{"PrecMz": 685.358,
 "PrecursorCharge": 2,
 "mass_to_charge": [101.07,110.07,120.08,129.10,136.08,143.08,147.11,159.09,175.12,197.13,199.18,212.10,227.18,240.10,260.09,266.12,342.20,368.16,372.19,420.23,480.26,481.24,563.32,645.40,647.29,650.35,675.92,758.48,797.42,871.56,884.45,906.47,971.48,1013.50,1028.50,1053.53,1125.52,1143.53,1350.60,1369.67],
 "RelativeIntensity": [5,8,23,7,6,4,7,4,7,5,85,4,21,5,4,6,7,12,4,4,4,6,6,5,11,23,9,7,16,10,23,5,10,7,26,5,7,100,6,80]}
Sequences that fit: {"LIDGSSFSSTLSR": "90%"}
Modified residues: none | Chemical formula: C58H96N16O22 | Monoisotopic mass: 1368.6885 Da | Bond coverage: 8 of 12 | Observed mass: 1368.701 Da
Annotated peaks: immonium F at 120.08 | y1 at 175.12 | a2 at 199.18 | b2 at 227.18 | int. DGS at 260.09 | b3 at 342.20 | y5 at 563.32 | y6 at 650.35 | y7 at 797.42 | y8 at 884.45 | y9 at 971.48 | y10 at 1028.50 | y11-18 at 1125.52 | y11 at 1143.53

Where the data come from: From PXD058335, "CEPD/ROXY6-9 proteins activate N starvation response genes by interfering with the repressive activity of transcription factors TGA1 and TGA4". Derived from Arabidopsis thaliana. The sample: strain: Col-0; material: root; treatment: biotin 150 µM, 1 h; extract: streptavidin pull-down of biotinylated proteins. Proteolysis: trypsin. The instrument was Q Exactive HF. Processing: isotope clusters collapsed and converted to charge 1; other peaks left as measured.